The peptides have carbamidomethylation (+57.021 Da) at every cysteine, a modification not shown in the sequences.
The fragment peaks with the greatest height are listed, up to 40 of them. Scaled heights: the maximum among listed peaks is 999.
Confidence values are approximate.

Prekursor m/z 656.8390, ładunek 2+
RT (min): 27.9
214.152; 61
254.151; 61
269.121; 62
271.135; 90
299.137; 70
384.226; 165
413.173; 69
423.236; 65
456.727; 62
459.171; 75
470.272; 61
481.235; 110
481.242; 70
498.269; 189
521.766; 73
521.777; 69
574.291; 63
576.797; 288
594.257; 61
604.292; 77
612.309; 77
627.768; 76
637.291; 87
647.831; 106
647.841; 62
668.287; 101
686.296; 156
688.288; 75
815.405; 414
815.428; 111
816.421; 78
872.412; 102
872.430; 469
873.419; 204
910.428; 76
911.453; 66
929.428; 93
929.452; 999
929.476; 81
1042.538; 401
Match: AAQIGGPSGGCIPK, 90%
Molecular formula: C55H93N17O18S
Theoretical neutral mass: 1311.6605 Da
Precursor error: +2.2 ppm
Share of listed intensity explained: 65%
Bonds covered: 5 of 13
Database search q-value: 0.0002
Protein: 4Fe-4S ferredoxin-type domain-containing protein (NEF87_001208, A0ABY6HN34)
Position in protein: 431-444
Taxon: Candidatus Lokiarchaeum
Precursor neutral mass: 1311.663 Da
Residues the ladder does not order: A1-Q3, P7-G9, G10-K14
Interpreted peaks:
ion	m/z
b3	271.135
internal GGPS	299.137
b4	384.226
b5-H2O	423.236
a6	470.272
b6-NH3	481.242
b6	498.269
y11++	521.766
y5	574.291
y12-H2O++	576.797
y13-H2O++	612.309
prec-H2O++	647.831
y8	815.405
y9	872.430
y10-H2O	911.453
y10	929.452
y11	1042.538

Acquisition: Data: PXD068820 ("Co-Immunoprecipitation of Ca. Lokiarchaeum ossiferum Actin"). The sample analysed here came from Candidatus Lokiarchaeum ossiferum. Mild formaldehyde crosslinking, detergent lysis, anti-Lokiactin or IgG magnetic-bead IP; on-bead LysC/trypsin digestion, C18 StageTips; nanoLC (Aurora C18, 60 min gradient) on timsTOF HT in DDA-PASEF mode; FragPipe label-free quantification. enzyme=trypsin. Instrument: timsTOF HT.